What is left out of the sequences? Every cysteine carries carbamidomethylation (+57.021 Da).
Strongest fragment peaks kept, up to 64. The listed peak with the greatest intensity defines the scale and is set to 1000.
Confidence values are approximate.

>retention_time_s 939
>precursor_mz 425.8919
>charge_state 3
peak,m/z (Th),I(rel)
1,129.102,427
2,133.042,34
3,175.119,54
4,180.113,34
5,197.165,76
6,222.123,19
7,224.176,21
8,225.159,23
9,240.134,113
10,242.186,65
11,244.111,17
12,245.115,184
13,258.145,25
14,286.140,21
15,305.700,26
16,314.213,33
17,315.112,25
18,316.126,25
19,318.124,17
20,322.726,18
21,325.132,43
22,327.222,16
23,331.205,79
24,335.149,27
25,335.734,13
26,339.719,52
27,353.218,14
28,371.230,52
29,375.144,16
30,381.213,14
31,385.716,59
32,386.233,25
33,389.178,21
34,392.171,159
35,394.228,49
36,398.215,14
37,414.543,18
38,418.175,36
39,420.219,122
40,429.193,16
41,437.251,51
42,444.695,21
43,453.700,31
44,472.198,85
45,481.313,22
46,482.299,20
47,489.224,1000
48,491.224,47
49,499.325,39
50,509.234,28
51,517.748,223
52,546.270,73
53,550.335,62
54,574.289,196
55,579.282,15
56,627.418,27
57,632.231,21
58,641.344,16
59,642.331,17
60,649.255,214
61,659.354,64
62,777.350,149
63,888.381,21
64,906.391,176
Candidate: KLKEKCPGCR
Conf.: 0.99
Chemical formula: C52H94N18O15S2
Calculated monoisotopic mass: 1274.6587 Da
Error: -3.8 ppm
Explained intensity: 75%
Cleavages seen: 9 of 9
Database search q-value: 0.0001
From protein: Cystathionine beta-synthase (CBS, P35520)
Protein positions: 267-276
Neutral mass: 1274.654 Da
Peak assignments:
133.042	imm. C(cam)
175.119	y1
224.176	b2-H2O
225.159	b2-NH3
240.134	internal-KE-H2O
242.186	b2
245.115	y4++
258.145	internal-KE
305.700	b5-NH3++
314.213	b5++
315.112	internal-CPG
318.124	y2-NH3
325.132	y5++
335.149	y2
353.218	internal-LKE-H2O
371.230	internal-LKE
375.144	y3-NH3
385.716	b6-NH3++
389.178	y6++
392.171	y3
394.228	b6++
418.175	internal-EKC
420.219	precursor-NH3+++
444.695	y7-H2O++
453.700	y7++
472.198	y4-NH3
481.313	b4-H2O
482.299	b4-NH3
489.224	y4
499.325	b4
509.234	y8-NH3++
517.748	y8++
546.270	internal-KEKC
574.289	y9++
627.418	b5
632.231	y5-NH3
649.255	y5
777.350	y6
888.381	y7-H2O
906.391	y7

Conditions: The sample was obtained from Homo sapiens. Protein digestion was performed with trypsin. The measurements used Orbitrap Eclipse as the mass spectrometer and HCD for fragmentation.